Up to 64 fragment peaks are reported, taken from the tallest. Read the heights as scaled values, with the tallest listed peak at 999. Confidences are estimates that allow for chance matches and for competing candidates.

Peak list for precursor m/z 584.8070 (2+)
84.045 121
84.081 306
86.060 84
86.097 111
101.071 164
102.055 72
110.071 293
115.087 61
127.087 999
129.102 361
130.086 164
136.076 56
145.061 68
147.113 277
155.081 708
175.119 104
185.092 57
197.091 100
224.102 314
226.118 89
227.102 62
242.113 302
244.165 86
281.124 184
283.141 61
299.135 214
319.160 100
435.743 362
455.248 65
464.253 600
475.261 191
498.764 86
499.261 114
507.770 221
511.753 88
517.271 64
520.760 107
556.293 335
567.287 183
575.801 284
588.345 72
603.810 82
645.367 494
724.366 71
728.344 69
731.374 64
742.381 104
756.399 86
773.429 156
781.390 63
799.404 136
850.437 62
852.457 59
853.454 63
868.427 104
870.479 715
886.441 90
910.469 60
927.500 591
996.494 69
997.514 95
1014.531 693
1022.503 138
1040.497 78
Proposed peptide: GPSGPQGIRGDK
Estimated probability: 99%
Monoisotopic mass: 1167.5996 Da | Precursor error: -0.2 ppm | Matched intensity: 80% | Cleavages seen: 10 of 11 | Protein match: Collagen alpha-2(I) chain (COL1A2, P08123) | Residues: 997-1008 | Measured neutral mass: 1167.599 Da | Order taken from the database: G10-D11
Assigned peaks:
- immonium Q-NH3, 84.045
- immonium K-NH3, 84.081
- immonium L/I, 86.097
- immonium Q, 101.071
- a2, 127.087
- y1-H2O, 129.102
- y1-NH3, 130.086
- int. SG, 145.061
- y1, 147.113
- b2, 155.081
- int. PS, 185.092
- b3-H2O, 224.102
- int. PQ, 226.118
- b3, 242.113
- b4-H2O, 281.124
- int. GPQ, 283.141
- b4, 299.135
- y3, 319.160
- y8++, 435.743
- y9-H2O++, 455.248
- y9++, 464.253
- y4, 475.261
- y10-H2O++, 498.764
- y10++, 507.770
- b11++, 511.753
- y11++, 556.293
- parent-H2O++, 575.801
- y5, 588.345
- y6, 645.367
- y7-NH3, 756.399
- y7, 773.429
- y8-NH3, 853.454
- y8, 870.479
- y9-NH3, 910.469
- y9, 927.500
- y10, 1014.531
- b11, 1022.503

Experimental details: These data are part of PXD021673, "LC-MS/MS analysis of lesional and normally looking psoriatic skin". Sample organism: Homo sapiens. The sample: material: healthy skin; clinical group: healthy volunteer. Digestion protease: trypsin. Instrument used: Q Exactive. Fragmentation used: HCD.